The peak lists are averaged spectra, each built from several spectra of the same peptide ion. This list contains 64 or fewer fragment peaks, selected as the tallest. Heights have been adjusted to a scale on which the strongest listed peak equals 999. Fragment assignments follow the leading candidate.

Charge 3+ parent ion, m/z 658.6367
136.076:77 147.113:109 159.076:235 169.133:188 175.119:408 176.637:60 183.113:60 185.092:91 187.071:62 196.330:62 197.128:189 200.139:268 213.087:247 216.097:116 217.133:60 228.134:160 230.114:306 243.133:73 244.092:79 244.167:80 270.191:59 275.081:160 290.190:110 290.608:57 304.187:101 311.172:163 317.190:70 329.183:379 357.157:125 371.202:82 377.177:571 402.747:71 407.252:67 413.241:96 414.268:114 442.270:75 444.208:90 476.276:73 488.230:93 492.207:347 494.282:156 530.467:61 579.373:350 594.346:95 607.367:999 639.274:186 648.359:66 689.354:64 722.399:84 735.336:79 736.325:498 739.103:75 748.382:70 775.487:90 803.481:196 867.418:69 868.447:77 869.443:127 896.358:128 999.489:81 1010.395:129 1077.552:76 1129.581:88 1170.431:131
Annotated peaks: y(1) +R (175.119), y(3) +SD (377.177), y(4) +N(deam) (492.207), y(5) +F (639.274), y(6) +P (736.325), y(7) +C(cam) (896.358), b(2) +RL (270.191), b(3) +H (407.252), b(4) +S (494.282), b(5) +I (607.367), b(5)^2+ (304.187), b(7) +PV (803.481), b(4)-H2O (476.276), a(5) (579.373), a(7) (775.487), int. PVC(cam) (357.157)
Plausible peptides:
1) RLHSIPVC(cam)N(deam)C(cam)PFN(deam)SDR	0.99
Calculated mass: 1972.8884 Da | Matched intensity: 44% | Bonds covered: 11 of 15 | Order not shown by the fragments: R1-L2, P6-V7, C8-N9, S14-D15

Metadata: Origin (species): Escherichia coli. The technique used to fragment the peptides was HCD.